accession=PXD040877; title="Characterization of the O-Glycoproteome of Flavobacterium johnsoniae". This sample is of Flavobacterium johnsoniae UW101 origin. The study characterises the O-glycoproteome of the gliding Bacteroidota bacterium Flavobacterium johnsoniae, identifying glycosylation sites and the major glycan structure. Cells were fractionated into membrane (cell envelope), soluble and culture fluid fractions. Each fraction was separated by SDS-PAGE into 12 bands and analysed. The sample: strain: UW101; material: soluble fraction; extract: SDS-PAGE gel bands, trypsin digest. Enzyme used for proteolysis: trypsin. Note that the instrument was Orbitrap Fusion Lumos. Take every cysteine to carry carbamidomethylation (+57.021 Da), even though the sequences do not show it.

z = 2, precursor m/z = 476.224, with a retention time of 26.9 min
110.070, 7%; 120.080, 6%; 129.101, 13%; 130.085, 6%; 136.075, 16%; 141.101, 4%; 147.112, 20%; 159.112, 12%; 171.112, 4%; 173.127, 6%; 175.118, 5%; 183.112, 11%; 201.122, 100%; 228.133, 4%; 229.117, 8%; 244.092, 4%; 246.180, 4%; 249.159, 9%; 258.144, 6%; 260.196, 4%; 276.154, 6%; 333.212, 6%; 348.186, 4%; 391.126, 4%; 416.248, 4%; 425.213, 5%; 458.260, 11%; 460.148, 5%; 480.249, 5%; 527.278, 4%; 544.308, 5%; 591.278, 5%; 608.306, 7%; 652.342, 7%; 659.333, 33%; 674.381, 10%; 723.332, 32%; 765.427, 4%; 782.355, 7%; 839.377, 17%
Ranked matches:
* DLDQM(ox)SVK (prob. 0.99)
Elemental formula: C38H66N10O16S | Monoisotopic mass: 950.4379 Da | Cleavages seen: 6 of 7 | Protein match: N-acetylmuramic acid 6-phosphate etherase (murQ, A5FAF8) | Organism: Flavobacterium johnsoniae | Observed mass: 950.433 Da | Residues whose order the peaks leave open: D1-L2
Interpreted peaks: 147.112 = y1+ +K; 246.180 = y2+ +V; 333.212 = y3+ +S; 480.249 = y4+ +M(ox); 608.306 = y5+ +Q; 723.332 = y6+ +D; 229.117 = b2+ +DL; 129.101 = y1-H2O+; 130.085 = y1-NH3+; 416.248 = y4-CH4SO+; 544.308 = y5-CH4SO+; 591.278 = y5-NH3+; 659.333 = y6-CH4SO+; 201.122 = a2+; 244.092 = internal DQ; 391.126 = internal DQM(ox)
Likely co-fragmented peptide: LGGNWYSR, 2+, precursor 476.73. Ions: 171.112 = b2+; 175.118 = y1+; 228.133 = b3+; 425.213 = y3+; 782.355 = y6+; 839.377 = y7+